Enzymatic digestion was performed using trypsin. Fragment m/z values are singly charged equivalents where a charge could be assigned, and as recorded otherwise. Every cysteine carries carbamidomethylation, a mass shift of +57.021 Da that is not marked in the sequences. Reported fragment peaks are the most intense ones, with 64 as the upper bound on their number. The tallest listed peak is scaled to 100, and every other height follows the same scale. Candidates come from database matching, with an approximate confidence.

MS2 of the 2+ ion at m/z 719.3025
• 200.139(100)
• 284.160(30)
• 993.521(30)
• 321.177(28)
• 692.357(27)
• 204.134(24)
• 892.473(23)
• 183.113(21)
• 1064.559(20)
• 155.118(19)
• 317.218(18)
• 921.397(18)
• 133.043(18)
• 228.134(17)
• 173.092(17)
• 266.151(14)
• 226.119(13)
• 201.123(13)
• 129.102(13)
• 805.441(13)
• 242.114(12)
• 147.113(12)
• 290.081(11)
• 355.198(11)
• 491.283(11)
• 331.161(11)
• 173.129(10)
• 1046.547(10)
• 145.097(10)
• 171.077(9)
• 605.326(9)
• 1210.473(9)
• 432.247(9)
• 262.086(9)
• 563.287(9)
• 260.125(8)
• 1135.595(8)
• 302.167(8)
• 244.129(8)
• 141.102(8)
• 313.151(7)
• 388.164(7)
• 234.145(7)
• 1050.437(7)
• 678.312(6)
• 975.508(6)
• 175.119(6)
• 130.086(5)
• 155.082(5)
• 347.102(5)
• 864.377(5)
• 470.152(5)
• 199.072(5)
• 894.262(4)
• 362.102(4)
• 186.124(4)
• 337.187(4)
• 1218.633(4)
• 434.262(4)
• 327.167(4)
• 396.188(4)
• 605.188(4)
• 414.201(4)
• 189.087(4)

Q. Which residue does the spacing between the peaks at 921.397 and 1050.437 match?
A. They sit 129.040 apart, and that matches glutamate (E) (residue mass 129.043).

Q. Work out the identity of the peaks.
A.
  147.113 y_1 +K
  204.134 y_2 +G
  317.218 y_3 +I
  432.247 y_4 +D
  563.287 y_5 +M
  678.312 y_6 +D
  864.377 y_8 +GE
  921.397 y_9 +G
  1050.437 y_10 +E
  1210.473 y_11 +C
  228.134 b_2 +NI
  388.164 b_3 +C
  129.102 y_1-H2O
  130.086 y_1-NH3
  186.124 y_2-H2O
  200.139 a_2
  347.102 int(CEG)
  362.102 int(DMD)
  133.043 immonium C(cam)

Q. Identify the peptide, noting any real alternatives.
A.
1. NICEGGEDMDIGK - 0.99